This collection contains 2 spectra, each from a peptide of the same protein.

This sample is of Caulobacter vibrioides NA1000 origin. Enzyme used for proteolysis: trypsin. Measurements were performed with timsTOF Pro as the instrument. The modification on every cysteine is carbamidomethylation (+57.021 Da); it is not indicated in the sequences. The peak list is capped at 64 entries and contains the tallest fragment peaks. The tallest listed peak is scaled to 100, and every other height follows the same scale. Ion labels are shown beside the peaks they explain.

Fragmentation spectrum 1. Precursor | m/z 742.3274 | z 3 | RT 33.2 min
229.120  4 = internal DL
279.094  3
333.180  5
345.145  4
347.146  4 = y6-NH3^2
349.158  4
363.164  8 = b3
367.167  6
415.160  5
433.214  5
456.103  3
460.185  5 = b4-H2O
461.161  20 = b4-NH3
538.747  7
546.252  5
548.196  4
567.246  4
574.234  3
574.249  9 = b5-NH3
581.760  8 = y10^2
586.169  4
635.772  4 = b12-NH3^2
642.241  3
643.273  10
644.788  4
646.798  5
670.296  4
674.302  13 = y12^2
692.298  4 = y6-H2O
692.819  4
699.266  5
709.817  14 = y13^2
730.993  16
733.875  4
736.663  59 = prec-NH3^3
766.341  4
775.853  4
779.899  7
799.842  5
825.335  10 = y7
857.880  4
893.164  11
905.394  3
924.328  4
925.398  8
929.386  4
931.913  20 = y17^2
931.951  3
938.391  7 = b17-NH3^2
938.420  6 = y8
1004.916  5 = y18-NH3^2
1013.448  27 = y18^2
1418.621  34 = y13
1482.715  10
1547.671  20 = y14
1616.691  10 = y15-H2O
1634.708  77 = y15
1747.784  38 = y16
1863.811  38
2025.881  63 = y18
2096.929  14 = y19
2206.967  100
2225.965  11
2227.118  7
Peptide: QAYDLSEAGQSHLDFDDTGR
Reliability: confident, 99%

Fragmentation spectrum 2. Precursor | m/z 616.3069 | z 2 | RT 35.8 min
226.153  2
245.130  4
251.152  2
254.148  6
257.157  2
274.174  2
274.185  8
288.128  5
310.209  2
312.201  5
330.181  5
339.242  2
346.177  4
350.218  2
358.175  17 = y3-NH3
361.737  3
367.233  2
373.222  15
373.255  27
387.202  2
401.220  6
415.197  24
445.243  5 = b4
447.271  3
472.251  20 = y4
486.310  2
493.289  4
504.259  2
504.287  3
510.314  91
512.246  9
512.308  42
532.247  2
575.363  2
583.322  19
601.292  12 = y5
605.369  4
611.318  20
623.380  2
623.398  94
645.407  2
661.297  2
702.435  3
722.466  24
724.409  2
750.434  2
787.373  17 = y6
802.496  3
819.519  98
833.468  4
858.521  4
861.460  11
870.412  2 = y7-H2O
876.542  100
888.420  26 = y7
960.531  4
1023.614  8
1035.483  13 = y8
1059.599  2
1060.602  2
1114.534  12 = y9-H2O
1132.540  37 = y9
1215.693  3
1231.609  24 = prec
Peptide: VPFTWEPAER
Reliability: confident, 99%

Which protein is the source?
Glycosyltransferase (CCNA_01066, A0A0H3C6E6).

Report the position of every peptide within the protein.
VPFTWEPAER (41-50), QAYDLSEAGQSHLDFDDTGR (94-113).

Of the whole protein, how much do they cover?
The protein has 345 residues and they cover 30 of them (9%).